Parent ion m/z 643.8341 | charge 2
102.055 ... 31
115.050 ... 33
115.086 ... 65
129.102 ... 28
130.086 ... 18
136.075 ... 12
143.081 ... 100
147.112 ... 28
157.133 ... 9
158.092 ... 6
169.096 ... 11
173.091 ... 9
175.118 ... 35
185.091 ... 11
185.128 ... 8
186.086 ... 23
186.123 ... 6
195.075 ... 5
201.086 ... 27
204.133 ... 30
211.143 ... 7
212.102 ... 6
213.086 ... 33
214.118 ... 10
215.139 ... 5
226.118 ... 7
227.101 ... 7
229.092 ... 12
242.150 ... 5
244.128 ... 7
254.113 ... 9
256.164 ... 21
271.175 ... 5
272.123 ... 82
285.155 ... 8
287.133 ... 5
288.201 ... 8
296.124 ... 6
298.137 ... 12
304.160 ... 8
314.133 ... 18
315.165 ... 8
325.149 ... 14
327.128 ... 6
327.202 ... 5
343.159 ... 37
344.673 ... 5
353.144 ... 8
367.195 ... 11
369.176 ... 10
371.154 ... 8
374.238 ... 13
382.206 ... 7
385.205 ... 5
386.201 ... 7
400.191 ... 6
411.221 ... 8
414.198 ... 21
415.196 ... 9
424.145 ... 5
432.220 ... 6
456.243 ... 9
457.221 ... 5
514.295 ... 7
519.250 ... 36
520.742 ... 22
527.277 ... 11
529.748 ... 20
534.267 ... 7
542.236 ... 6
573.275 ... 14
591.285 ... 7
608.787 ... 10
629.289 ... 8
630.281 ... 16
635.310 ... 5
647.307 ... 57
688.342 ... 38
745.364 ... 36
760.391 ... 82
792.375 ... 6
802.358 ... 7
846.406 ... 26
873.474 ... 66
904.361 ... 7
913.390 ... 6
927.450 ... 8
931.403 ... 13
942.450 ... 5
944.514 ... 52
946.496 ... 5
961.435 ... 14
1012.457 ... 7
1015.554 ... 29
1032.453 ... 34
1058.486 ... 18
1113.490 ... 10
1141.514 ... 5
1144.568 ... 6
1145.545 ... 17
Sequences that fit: {"AAEAALLQSQER": 0.99}
Elemental formula: C53H91N17O20
Monoisotopic mass: 1285.6626 Da
Error: -7.0 ppm
Bonds covered: 10 of 11
Source protein: histidine kinase (NITMOv2_4074, A0A0K2GHM6)
Location: 344-355
Organism: Nitrospira moscoviensis
Precursor neutral mass: 1285.654 Da
Order not shown by the fragments: none
Peak assignments: 102.06 is immonium E, 115.09 is a2, 143.08 is b2, 157.13 is int. AL-CO, 158.09 is y1-NH3, 173.09 is int. AE-CO, 175.12 is y1, 185.13 is int. AL, 201.09 is int. AE, 242.15 is int. LQ, 244.13 is a3, 254.11 is b3-H2O, 256.16 is int. AAL, 272.12 is b3, 287.13 is y2-NH3, 304.16 is y2, 315.17 is a4, 325.15 is b4-H2O, 343.16 is b4, 385.21 is int. EAAL, 386.20 is a5, 414.20 is b5, 415.20 is y3-NH3, 432.22 is y3, 519.25 is y4, 527.28 is b6, 630.28 is y5-NH3, 647.31 is y5, 760.39 is y6, 873.47 is y7, 944.51 is y8, 1015.55 is y9

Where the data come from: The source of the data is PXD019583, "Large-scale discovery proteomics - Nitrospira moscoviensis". Taxon: Nitrospira moscoviensis. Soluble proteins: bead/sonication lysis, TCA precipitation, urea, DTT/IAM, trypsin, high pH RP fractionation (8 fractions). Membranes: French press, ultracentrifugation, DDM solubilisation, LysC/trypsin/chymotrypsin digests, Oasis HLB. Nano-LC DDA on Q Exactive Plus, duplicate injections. Conditions of this sample: run type: fraction series; strain: M-1; genome: NZ_CP011801.1; material: cells; medium: NOB mineral salts medium with nitrite; setting: membrane bioreactor, steady state; extract: soluble protein fraction, high pH reversed-phase fractionated; fraction: high pH fraction 2. Enzymatic digestion was performed using trypsin.